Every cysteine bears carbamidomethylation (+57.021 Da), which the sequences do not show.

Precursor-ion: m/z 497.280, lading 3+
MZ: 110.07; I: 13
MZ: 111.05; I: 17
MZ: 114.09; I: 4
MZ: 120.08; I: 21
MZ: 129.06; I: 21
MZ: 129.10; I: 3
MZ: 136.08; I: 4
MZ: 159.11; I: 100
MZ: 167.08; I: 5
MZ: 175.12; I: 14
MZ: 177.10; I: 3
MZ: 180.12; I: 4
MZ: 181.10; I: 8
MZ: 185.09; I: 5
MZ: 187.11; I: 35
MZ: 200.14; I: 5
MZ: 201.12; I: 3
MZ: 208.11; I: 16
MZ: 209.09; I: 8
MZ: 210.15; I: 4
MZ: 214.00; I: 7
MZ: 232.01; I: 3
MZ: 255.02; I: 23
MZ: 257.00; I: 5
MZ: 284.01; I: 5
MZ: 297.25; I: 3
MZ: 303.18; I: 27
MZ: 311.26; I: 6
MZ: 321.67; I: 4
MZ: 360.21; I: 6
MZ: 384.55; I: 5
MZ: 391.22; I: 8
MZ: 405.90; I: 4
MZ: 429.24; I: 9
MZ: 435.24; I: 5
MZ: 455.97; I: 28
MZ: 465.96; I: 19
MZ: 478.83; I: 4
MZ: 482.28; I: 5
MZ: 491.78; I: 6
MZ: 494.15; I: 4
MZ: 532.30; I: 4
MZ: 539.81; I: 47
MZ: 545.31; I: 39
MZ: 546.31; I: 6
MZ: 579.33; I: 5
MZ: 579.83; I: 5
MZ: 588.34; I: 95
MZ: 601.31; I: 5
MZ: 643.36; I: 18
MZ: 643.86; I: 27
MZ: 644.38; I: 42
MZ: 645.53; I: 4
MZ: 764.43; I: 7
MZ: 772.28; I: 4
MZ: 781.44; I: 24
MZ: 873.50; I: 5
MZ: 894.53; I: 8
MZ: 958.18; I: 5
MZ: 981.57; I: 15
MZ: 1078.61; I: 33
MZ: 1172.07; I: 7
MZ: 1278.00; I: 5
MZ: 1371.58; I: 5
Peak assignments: 175.12 is y1+ +R | 303.18 is y2+ +Q | 545.31 is y4+ +LE | 644.38 is y5+ +V | 781.44 is y6+ +H | 391.22 is y6++ | 894.53 is y7+ +L | 981.57 is y8+ +S | 1078.61 is y9+ +P | 539.81 is y9++ | 588.34 is y10++ +P | 187.11 is b2+ +SV | 482.28 is y8-H2O++ | 579.33 is y10-H2O++ | 579.83 is y10-NH3++ | 643.36 is y11-H2O++ | 643.86 is y11-NH3++ | 159.11 is a2+ | 167.08 is int. PS-H2O | 185.09 is int. PS | 201.12 is int. SL | 435.24 is int. PSLH | 532.30 is int. PPSLH | 110.07 is Imm-H
First choice: SVQPPSLHVLEQR (99%)
Modified residues: none | Molecular formula: C65H108N20O20 | Calculated monoisotopic mass: 1488.8049 Da | Source protein: Guanylate kinase (GUK1, Q16774) | Neutral mass: 1488.818 Da

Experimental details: Source species: Homo sapiens. Fragmentation mode: HCD.